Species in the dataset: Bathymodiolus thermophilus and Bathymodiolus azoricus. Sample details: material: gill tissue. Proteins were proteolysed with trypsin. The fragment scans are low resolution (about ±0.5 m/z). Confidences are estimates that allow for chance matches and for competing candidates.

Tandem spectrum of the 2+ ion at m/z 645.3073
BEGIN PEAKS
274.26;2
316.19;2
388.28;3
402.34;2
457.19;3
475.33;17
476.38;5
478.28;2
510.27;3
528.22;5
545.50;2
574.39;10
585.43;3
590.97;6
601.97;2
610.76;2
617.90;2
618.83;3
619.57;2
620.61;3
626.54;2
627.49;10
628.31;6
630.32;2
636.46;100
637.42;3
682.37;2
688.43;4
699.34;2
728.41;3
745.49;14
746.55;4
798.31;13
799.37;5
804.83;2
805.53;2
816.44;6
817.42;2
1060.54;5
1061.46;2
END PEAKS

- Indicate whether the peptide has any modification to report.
  No modifications to list.

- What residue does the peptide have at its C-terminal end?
  It is arginine (R).

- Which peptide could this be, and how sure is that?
  QTDEAGNVSNVR
Match confidence: almost certain, 99%

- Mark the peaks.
  parent-H2O(2+) 636.46
y(4) 475.33
y(7) 745.49
b(8)-NH3 798.31
y(5) 574.39
y(8) 816.44
y(4) 13C 476.38
b(5)-NH3 528.22
y(10) 1060.54
y(6) 688.43
y(7) 13C 746.55
y(3) 388.28
y(7)-NH3 728.41
b(4)-NH3 457.19
y(8) 13C 817.42
y(10) 13C 1061.46
y(2) 274.26
b(7)-NH3 699.34

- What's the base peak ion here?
  m/z 636.46 = parent-H2O(2+); the whole peptide after loss of water.

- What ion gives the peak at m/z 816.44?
  The peak at m/z 816.44 is the ion y(8), which here means the last 8 residues (AGNVSNVR), charge 1+.

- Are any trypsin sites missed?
  Zero missed sites.

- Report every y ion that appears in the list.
  y2, y3, y4, y5, y6, y7, y8 and y10.